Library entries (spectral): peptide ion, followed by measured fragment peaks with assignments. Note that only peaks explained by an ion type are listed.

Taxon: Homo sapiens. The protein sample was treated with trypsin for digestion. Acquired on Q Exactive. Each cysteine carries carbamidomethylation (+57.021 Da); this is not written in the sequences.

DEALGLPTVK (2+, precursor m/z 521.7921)
129.102;7 (y1-H2O)
130.086;2 (y1-NH3)
143.119;3 (int LG-CO)
147.113;8 (y1)
171.113;1 (int LG)
185.129;2 (int AL)
201.124;4 (int TV)
217.082;18 (a2)
242.149;4 (int ALG)
245.077;39 (b2)
246.181;4 (y2)
268.167;2 (int GLP)
280.167;3 (int PTV-H2O)
298.175;2 (int PTV)
316.115;17 (b3)
426.273;8 (y4-H2O)
444.283;82 (y4)
614.392;100 (y6)
727.471;37 (y7)
798.508;61 (y8)
Conf.: 99%

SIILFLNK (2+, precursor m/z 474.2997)
120.080;3 (immonium F)
129.102;4 (y1-H2O)
147.113;2 (y1)
173.128;50 (a2)
199.181;6 (int II-CO)
201.126;9 (b2)
227.175;11 (int II)
228.133;2 (int LN)
244.129;2 (y2-NH3)
261.157;27 (y2)
314.206;6 (b3)
374.243;46 (y3)
521.310;35 (y4)
634.391;52 (y5)
747.475;100 (y6)
Conf.: 99%